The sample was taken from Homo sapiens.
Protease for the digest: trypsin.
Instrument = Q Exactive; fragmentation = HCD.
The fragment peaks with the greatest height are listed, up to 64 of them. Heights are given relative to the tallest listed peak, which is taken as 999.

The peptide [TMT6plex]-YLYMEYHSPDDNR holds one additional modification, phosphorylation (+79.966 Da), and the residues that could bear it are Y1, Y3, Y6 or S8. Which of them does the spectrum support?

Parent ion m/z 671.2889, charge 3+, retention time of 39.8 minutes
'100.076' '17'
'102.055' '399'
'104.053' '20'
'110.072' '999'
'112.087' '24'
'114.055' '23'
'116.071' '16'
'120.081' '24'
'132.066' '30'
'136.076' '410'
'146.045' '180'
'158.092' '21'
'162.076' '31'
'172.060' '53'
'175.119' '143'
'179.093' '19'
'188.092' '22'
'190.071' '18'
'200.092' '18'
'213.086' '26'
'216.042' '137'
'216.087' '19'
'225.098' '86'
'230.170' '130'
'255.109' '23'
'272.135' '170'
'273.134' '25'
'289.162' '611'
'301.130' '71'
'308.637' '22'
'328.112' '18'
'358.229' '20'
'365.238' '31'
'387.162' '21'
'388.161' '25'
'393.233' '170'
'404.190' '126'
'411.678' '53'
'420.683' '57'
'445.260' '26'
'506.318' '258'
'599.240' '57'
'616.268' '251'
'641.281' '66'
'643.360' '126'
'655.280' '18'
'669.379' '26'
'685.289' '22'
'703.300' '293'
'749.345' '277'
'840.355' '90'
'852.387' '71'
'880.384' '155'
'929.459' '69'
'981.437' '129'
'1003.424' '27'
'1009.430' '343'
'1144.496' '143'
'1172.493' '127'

The modification lies on Y3, hence [TMT6plex]-YLY[Phospho]MEYHSPDDNR. A fit to b1 at 393.233 and b2 at 506.318 is obtained with Y3 and not with Y1. Putting the modification on Y3 matches b3 at 749.345, b4 at 880.384 and b5 at 1009.430; putting it on Y6 does not. Judged by y6 at 703.300, b3 at 749.345 and b5 at 1009.430, the fit is to Y3 and not to S8.

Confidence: 99%
Annotated peaks:
m/z 102.055: Imm-E
m/z 104.053: Imm-M
m/z 110.072: Imm-H
m/z 112.087: Imm-R-NH3
m/z 136.076: Imm-Y
m/z 158.092: y1-NH3
m/z 175.119: y1
m/z 213.086: internal PD
m/z 216.042: Imm-Y(ph)
m/z 225.098: internal HS
m/z 230.170: whole tag
m/z 272.135: y2-NH3
m/z 273.134: internal YH-CO
m/z 289.162: y2
m/z 301.130: internal YH
m/z 308.637: y5^2
m/z 328.112: internal PDD
m/z 365.238: a1
m/z 387.162: y3-NH3
m/z 388.161: internal YHS
m/z 393.233: b1
m/z 404.190: y3
m/z 411.678: y7-H2O^2
m/z 420.683: y7^2
m/z 506.318: b2
m/z 599.240: y5-NH3
m/z 616.268: y5
m/z 655.280: b7^2
m/z 685.289: y6-H2O
m/z 703.300: y6
m/z 749.345: b3
m/z 840.355: y7
m/z 852.387: a4
m/z 880.384: b4
m/z 981.437: a5
m/z 1003.424: y8
m/z 1009.430: b5
m/z 1144.496: a6
m/z 1172.493: b6